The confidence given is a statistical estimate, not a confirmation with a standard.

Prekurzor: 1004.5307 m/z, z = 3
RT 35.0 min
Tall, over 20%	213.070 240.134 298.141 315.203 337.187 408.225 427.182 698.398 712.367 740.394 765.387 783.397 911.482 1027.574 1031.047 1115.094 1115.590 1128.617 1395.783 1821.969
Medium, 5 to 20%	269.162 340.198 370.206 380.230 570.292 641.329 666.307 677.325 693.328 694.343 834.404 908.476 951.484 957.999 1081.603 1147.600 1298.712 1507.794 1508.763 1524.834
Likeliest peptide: TPK(carb)AEAAAPAPAAPAEEPVATPTKEEKPAK
Confidence: 35%
Next best: (carb)-TPKAEAAAPAPAAPAEEPVATPTKEEKPAK - 5%; other - 60%
The site of the modification is ambiguous.
Interpreted peaks, taking the likeliest candidate: y13 (1395.783) | y17 (1821.969) | y22^2+ isotope (1115.590) | int. AAP (240.134) | y9 (1027.574) | y3 (315.203) | y20^2+ (1031.047) | y17^2+ (911.482) | int. PAPAA (408.225) | y10 (1128.617) | int. PAEE (427.182) | int. PAE (298.141) | b8 (783.397) | y22^2+ (1115.094) | int. APAP (337.187) | b7 (712.367) | b8-H2O (765.387) | y13^2+ (698.398) | y14-NH3 (1507.794) | int. PK(carb)A (340.198) | b10 (951.484) | b7-H2O (694.343) | b5 (570.292) | b24-NH3^2+ (1147.600) | int. PK(carb) (269.162) | y14 (1524.834) | y12 (1298.712) | b3 (370.206) | b6 (641.329)

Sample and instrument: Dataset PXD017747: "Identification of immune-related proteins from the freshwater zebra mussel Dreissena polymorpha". Source organism: Dreissena polymorpha. Protease: trypsin. MS used: Q Exactive HF.